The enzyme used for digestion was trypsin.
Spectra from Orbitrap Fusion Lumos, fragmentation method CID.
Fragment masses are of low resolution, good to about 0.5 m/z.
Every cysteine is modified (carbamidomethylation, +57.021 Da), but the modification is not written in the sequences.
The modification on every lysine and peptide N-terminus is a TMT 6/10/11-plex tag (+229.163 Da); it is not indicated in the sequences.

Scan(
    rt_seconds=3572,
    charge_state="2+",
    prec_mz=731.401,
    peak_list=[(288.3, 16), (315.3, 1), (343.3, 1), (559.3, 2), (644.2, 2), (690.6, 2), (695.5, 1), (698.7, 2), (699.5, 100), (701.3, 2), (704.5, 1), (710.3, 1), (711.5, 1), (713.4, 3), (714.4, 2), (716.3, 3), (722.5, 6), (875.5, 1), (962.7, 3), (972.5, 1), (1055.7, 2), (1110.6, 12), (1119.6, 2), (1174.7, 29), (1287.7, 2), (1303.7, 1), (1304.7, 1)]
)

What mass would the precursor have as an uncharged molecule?
The m/z less the proton mass (1.00728), all multiplied by 2, is 1460.787 Da.

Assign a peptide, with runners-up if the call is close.
IM(+15.99)VQSASPDIR - 99%

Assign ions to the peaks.
288.3	y2
315.3	a1
343.3	b1
699.5	b4-H2O
722.5	p-H2O++
875.5	b6
962.7	b7
1174.7	b9
1287.7	b10

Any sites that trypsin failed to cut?
Zero missed sites.

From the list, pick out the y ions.
y2.